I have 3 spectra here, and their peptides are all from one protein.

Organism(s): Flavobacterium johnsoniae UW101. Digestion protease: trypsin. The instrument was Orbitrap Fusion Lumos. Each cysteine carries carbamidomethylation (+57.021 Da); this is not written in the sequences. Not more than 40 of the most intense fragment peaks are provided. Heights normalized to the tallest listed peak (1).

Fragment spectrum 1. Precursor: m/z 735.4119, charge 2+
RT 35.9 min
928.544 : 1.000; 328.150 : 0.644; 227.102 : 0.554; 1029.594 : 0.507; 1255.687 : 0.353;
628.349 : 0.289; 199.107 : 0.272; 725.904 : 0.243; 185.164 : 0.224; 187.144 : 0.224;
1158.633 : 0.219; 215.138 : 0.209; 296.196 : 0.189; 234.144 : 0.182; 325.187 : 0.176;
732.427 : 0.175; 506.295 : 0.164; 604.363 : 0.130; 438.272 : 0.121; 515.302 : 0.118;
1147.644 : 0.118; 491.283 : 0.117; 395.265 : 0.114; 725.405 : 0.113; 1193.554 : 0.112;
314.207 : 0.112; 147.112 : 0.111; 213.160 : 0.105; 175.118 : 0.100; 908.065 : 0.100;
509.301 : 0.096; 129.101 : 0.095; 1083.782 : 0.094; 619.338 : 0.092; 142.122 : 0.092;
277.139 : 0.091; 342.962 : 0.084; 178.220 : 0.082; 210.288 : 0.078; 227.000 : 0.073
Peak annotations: 129.101 = y1-H2O+, 147.112 = y1+, 187.144 = a2+, 199.107 = int(TP), 215.138 = b2+, 227.102 = int(PE), 234.144 = y2+, 325.187 = int(PVQ), 328.150 = int(TPE), 438.272 = int(PVQI), 491.283 = y5+, 506.295 = y10-H2O++, 515.302 = y10++, 604.363 = y6+, 619.338 = y12-H2O++, 628.349 = y12++, 732.427 = y7+, 928.544 = y9+, 1029.594 = y10+, 1158.633 = y11+, 1255.687 = y12+
Best match: ITPETPVQIASVSK 0.99

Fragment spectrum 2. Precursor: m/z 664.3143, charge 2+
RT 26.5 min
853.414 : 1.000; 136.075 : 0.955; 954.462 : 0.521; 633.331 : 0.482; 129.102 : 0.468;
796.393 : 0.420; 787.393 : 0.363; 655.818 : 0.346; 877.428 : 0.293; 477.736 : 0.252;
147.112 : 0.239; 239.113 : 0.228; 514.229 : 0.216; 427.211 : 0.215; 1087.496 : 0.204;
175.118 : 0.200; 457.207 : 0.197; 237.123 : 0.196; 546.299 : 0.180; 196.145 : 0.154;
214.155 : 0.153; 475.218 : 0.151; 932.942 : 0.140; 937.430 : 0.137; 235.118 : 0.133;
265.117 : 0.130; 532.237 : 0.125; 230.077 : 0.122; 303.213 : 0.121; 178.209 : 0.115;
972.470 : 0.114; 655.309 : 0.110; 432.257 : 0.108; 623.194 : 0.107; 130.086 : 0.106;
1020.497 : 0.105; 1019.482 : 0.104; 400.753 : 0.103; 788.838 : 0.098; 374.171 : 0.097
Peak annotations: 129.102 = y1-H2O+, 130.086 = y1-NH3+, 136.075 = immonium Y, 147.112 = y1+, 237.123 = int(YT-CO), 265.117 = int(YT), 303.213 = y2+, 374.171 = b3+, 427.211 = y7++, 432.257 = y3+, 457.207 = b4-H2O+, 475.218 = b4+, 477.736 = y8++, 514.229 = b5-H2O+, 532.237 = b5+, 546.299 = y4+, 633.331 = y5+, 655.309 = parent-H2O++, 796.393 = y6+, 853.414 = y7+, 937.430 = y8-NH3+, 954.462 = y8+
Best match: [-17.0265]-QVYTGYSNERK 0.99

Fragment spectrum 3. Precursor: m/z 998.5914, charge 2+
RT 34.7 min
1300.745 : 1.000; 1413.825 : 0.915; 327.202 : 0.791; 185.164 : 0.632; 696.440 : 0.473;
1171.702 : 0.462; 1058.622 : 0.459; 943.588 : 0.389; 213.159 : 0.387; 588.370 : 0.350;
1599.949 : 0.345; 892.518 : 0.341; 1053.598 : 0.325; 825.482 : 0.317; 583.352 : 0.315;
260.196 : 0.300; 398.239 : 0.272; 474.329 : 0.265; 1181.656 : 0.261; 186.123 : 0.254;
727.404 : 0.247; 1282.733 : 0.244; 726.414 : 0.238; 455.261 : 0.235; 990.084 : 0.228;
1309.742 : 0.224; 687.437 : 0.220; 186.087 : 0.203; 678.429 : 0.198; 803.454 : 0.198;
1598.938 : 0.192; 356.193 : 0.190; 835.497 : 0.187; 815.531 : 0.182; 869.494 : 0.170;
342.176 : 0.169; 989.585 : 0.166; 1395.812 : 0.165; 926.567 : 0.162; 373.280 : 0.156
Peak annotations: 185.164 = a2+, 186.087 = int(NA), 186.123 = int(GK), 213.159 = b2+, 260.196 = y2+, 327.202 = b3+, 342.176 = int(VNAG), 373.280 = y3+, 398.239 = b4+, 455.261 = b5+, 474.329 = y4+, 583.352 = b6+, 588.370 = y5+, 678.429 = b7-H2O+, 687.437 = y6+, 696.440 = b7+, 803.454 = b15-H2O++, 815.531 = y7+, 825.482 = b8+, 835.497 = y15++, 892.518 = y16++, 926.567 = y8-NH3+, 943.588 = y8+, 989.585 = parent-H2O++, 990.084 = parent-NH3++, 1053.598 = b10+, 1058.622 = y9+, 1171.702 = y10+, 1181.656 = b11+, 1282.733 = y11-H2O+, 1300.745 = y11+, 1309.742 = b12+, 1395.812 = y12-H2O+, 1413.825 = y12+, 1598.938 = y14+, 1599.949 = y14+ isotope
Best match: LVNAGKIELDQKVNTILK 0.99

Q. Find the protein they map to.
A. Beta-lactamase (Fjoh_4788, A5FAH8).

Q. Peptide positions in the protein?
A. ITPETPVQIASVSK (108-121), LVNAGKIELDQKVNTILK (131-148), QVYTGYSNERK (314-324).

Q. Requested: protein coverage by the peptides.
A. Covered residues: 43/400 (11%).